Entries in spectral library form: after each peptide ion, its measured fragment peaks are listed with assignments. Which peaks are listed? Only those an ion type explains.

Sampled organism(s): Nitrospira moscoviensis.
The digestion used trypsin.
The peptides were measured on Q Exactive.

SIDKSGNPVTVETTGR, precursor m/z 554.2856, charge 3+
(158.091,6) "y1-17"
(169.132,16) "internal-PV-28"
(173.128,73) "a2"
(175.118,22) "y1"
(197.127,11) "internal-PV"
(201.123,27) "b2"
(282.141,15) "y5^2"
(333.186,5) "y3"
(434.233,24) "y4"
(545.266,6) "y5-18"
(563.274,28) "y5"
(662.342,23) "y6"
(702.337,68) "b7"
(745.375,6) "y7-18"
(763.389,100) "y7"
Probability correct: 99%

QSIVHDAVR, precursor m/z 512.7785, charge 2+
(72.081,56) "immonium V"
(84.045,20) "immonium Q-17"
(86.097,100) "immonium L/I"
(110.071,93) "immonium H"
(112.086,19) "immonium R-17"
(175.118,73) "y1"
(198.086,51) "b2-18"
(274.186,56) "y2"
(299.158,56) "y5^2"
(311.168,28) "b3-18"
(345.223,56) "y3"
(460.252,25) "y4"
(503.769,39) "parent-18^2"
(504.268,45) "parent-17^2"
(597.306,91) "y5"
(696.370,62) "y6"
Probability correct: 99%